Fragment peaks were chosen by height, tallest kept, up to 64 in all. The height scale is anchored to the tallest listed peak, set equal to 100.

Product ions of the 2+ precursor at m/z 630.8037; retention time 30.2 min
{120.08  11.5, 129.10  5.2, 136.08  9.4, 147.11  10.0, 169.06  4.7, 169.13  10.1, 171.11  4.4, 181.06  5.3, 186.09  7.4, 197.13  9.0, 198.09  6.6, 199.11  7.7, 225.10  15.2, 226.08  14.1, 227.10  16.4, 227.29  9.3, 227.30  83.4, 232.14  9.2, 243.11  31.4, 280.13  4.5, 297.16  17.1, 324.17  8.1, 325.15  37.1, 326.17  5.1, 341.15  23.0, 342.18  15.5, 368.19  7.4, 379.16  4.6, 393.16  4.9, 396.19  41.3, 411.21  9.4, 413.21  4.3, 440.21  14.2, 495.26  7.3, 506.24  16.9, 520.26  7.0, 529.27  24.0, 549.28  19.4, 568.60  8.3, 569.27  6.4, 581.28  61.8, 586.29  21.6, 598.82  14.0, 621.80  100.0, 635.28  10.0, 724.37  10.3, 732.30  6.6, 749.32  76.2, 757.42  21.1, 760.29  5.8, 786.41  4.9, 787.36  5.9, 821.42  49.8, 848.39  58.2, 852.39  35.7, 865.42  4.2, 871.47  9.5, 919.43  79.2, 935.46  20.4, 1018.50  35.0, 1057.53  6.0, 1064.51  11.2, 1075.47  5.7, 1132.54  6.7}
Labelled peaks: -
Proposed peptides: no reliable match

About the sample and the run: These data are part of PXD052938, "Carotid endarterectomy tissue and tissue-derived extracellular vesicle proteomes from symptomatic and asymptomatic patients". Sample organism: Homo sapiens. The digesting enzyme was trypsin. Run on Orbitrap Exploris 480, fragmented with HCD.